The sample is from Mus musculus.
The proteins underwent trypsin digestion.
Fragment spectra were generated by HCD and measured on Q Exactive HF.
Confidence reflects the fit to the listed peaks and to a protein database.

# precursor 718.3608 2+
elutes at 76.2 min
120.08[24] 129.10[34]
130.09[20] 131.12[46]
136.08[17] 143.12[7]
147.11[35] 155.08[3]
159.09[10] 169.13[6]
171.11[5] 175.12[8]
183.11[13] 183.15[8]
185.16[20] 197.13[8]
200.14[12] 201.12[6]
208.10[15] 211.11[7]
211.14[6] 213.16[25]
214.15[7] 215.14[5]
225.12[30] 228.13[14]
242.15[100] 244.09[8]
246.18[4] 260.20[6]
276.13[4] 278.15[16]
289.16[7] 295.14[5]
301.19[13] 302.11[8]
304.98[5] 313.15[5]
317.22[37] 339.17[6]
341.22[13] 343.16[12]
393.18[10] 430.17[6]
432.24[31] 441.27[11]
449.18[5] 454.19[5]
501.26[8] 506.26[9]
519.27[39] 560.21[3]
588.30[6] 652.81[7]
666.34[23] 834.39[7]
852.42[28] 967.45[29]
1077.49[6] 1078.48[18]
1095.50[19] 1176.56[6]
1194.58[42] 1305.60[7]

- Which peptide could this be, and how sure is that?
  IQVQDWFSN[+0.9840]GIK, almost certain

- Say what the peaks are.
  y1 (147.11), y2 (260.20), y3 (317.22), y4 (432.24), y5 (519.27), y6 (666.34), y7 (852.42), y8 (967.45), y9 (1095.50), y10 (1194.58), b2 (242.15), b3 (341.22), y1-H2O (129.10), y1-NH3 (130.09), y9-H2O (1077.49), y9-NH3 (1078.48), y10-H2O (1176.56), y11-NH3 (1305.60), y11-H2O++ (652.81), b2-NH3 (225.12), a2 (214.15), int GI-CO (143.12), int GI (171.11), int QV-CO (200.14), int QV (228.13), int QD (244.09), int DW (302.11), int VQD (343.16), int QDW (430.17), imm(F) (120.08), imm(W) (159.09)

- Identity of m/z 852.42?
  Peak at m/z 852.42, assigned y7: the last 7 residues (WFSNGIK), charge 1+.

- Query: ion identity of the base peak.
  Identity of m/z 242.15: b2 - the first 2 residues (IQ), charge 1+.

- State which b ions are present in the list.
  b2 and b3.